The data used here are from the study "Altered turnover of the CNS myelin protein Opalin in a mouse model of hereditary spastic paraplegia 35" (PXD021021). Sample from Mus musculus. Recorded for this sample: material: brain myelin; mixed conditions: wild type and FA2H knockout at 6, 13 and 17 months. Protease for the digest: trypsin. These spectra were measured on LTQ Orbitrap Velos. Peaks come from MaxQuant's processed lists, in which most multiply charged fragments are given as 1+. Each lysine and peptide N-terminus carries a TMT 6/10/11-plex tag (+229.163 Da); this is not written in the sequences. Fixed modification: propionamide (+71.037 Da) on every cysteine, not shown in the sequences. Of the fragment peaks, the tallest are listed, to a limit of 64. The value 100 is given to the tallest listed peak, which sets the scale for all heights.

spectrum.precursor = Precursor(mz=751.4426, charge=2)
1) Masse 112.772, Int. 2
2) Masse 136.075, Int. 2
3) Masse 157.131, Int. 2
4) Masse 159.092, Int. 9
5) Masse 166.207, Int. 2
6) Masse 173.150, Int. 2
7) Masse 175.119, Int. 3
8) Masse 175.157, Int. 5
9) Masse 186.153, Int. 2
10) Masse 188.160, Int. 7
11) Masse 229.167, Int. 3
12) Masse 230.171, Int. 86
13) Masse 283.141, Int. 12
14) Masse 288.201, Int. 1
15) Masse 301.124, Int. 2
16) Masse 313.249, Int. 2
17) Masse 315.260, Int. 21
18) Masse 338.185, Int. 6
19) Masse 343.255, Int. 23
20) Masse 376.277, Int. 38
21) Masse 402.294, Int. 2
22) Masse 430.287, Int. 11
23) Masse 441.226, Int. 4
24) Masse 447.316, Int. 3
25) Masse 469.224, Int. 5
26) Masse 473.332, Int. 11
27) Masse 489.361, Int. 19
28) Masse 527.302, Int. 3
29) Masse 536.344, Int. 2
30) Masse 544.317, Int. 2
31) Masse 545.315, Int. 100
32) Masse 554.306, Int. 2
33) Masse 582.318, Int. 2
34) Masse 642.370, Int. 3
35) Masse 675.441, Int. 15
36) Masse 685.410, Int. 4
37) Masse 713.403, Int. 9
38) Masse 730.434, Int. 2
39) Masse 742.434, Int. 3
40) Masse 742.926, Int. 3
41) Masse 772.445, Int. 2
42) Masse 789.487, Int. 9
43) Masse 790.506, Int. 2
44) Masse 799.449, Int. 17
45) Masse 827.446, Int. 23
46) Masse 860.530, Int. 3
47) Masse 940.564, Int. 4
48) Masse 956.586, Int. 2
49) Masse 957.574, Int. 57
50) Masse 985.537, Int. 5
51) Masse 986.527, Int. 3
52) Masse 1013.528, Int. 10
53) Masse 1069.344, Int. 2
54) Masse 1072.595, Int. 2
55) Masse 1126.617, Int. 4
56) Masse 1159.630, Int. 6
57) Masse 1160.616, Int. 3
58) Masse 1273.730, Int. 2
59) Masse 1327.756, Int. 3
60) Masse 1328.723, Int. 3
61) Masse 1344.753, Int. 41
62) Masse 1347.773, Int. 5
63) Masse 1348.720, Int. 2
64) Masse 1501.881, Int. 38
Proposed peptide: LSDPANWLK, probability 0.99
Modifications: only the fixed ones; Chemical formula: C64[13C]8H114N14[15N]2O18; Precursor mass error: +0.0 ppm; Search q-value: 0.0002; From protein: Cadherin-2 (Cdh2, P15116); Taxon: Mus musculus; Measured neutral mass: 1500.871 Da
Fragment annotation:
- imm. W, 159.092
- tag ion, 230.171
- int. PAN, 283.141
- a1, 315.260
- b1, 343.255
- y1, 376.277
- a2, 402.294
- b2, 430.287
- int. PANW, 469.224
- y2, 489.361
- b3-H2O, 527.302
- b3, 545.315
- b4, 642.370
- y3, 675.441
- a5, 685.410
- b5, 713.403
- precursor-H2O²⁺, 742.434
- precursor-NH3²⁺, 742.926
- y4, 789.487
- a6, 799.449
- b6, 827.446
- y5, 860.530
- y6, 957.574
- a7, 985.537
- b7, 1013.528
- y7, 1072.595
- b8, 1126.617
- y8, 1159.630
- precursor, 1501.881